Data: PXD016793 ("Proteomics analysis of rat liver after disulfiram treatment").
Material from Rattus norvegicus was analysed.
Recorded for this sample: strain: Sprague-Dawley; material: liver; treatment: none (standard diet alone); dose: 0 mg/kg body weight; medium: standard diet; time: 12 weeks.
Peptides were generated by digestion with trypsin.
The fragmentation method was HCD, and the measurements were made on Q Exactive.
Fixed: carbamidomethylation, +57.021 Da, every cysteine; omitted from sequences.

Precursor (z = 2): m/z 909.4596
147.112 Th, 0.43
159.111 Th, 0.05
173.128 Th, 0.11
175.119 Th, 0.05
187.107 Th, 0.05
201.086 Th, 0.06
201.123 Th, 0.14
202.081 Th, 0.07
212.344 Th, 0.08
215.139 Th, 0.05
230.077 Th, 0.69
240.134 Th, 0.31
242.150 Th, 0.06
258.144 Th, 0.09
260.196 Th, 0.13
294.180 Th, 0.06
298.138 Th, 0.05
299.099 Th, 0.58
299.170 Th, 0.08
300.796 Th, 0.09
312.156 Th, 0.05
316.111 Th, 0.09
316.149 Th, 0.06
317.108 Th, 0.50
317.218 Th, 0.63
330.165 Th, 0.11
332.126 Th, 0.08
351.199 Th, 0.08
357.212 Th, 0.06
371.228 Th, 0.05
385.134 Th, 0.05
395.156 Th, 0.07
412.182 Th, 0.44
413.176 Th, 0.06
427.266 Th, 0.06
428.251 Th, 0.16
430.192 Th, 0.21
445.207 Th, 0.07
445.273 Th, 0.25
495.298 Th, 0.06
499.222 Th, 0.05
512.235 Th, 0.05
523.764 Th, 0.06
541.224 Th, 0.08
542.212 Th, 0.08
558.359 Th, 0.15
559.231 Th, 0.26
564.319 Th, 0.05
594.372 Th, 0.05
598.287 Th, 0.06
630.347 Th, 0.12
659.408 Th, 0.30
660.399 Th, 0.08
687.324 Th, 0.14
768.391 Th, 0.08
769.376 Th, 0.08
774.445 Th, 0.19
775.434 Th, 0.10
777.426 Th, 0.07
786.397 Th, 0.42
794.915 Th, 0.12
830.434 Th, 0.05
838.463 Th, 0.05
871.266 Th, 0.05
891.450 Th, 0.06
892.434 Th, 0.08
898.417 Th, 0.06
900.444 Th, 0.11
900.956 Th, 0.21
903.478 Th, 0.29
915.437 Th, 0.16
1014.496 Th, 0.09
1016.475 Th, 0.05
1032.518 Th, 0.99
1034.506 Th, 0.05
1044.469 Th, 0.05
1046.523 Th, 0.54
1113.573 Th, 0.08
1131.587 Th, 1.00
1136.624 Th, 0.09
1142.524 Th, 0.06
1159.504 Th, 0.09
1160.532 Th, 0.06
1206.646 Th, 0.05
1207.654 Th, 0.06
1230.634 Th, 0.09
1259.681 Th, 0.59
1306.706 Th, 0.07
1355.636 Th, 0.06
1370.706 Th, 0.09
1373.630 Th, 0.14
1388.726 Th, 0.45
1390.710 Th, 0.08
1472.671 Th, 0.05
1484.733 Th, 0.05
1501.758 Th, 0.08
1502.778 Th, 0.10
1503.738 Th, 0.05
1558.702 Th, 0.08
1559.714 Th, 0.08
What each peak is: 147.11 = y1, 260.20 = y2, 317.22 = y3, 445.27 = y4, 558.36 = y5, 659.41 = y6, 774.45 = y7, 903.48 = y8, 1032.52 = y9, 1131.59 = y10, 1259.68 = y11, 630.35 = y11²⁺, 1388.73 = y12, 794.92 = y14²⁺, 230.08 = b2, 317.11 = b3, 430.19 = b4, 559.23 = b5, 687.32 = b6, 786.40 = b7, 915.44 = b8, 1044.47 = b9, 1159.50 = b10, 1373.63 = b12, 1558.70 = b14, 427.27 = y4-H2O, 428.25 = y4-NH3, 1014.50 = y9-H2O, 1113.57 = y10-H2O, 1370.71 = y12-H2O, 299.10 = b3-H2O, 412.18 = b4-H2O, 541.22 = b5-H2O, 542.21 = b5-NH3, 768.39 = b7-H2O, 769.38 = b7-NH3, 898.42 = b8-NH3, 1355.64 = b12-H2O, 202.08 = a2, 900.44 = precursor-H2O²⁺, 900.96 = precursor-NH3²⁺, 173.13 = int(SL-CO), 201.12 = int(SL), 215.14 = int(TL), 240.13 = int(EK-H2O), 242.15 = int(LQ), 258.14 = int(EK), 298.14 = int(DSL-H2O), 299.17 = int(LQG), 312.16 = int(SLE-H2O), 316.15 = int(DSL), 330.17 = int(SLE), 357.21 = int(EKV), 371.23 = int(LEK), 1559.71 = b14+i
Proposed peptides:
#1 NDSLEKVEEDTLQGLK [high]
Modifications: none; Chemical formula: C76H128N20O31; Theoretical neutral mass: 1816.9054 Da; Precursor mass error: -0.4 ppm; Bond coverage: 14 of 15; Protein's organism: Rattus norvegicus; Neutral mass: 1816.905 Da